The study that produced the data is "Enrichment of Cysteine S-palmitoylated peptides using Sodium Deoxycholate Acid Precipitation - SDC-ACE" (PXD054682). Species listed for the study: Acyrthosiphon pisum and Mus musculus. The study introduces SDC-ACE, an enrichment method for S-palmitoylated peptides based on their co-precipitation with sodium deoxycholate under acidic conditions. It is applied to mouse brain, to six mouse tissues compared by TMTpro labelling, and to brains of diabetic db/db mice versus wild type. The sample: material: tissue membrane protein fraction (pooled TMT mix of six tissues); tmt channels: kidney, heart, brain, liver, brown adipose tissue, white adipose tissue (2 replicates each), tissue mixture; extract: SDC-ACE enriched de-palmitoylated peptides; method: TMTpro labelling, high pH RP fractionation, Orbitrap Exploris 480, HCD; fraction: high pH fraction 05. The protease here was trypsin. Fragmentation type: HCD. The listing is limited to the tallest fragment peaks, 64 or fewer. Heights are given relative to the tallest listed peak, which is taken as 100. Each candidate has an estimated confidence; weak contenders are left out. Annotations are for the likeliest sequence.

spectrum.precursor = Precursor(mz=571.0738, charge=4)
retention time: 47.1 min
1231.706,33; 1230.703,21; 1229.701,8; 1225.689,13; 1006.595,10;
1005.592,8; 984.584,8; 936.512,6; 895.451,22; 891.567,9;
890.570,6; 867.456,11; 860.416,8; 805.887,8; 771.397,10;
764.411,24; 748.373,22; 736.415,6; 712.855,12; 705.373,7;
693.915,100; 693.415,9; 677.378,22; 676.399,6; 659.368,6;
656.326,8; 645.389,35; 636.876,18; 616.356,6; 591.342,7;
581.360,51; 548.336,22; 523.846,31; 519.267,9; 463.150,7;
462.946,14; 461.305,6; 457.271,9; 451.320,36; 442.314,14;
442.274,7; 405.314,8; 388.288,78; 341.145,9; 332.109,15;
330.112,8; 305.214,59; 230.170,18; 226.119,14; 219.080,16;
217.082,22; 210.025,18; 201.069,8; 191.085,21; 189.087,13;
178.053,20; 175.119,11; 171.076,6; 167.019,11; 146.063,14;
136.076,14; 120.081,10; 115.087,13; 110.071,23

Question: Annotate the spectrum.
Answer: 451.32 y1, 442.31 y2^2, 523.85 y3^2, 581.36 y4^2, 645.39 y5^2, 693.92 y6^2, 462.95 y6^3, 219.08 b2, 463.15 b4, 895.45 b5, 636.88 y5-NH3^2, 201.07 b2-H2O, 330.11 b3-H2O, 191.09 a2, 867.46 a5, 332.11 SED internal, 341.15 PQD internal, 659.37 EDK(tmtpro)-H2O internal, 677.38 EDK(tmtpro) internal, 764.41 SEDK(tmtpro) internal, 936.51 PQDYK(tmtpro) internal, 136.08 immonium Y, 305.21 cleaved tag

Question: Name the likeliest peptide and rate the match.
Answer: MSEDK(tmtpro)PQDYK(tmtpro)K(tmtpro) (almost certain)

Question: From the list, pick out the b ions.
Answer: b2, b4 and b5.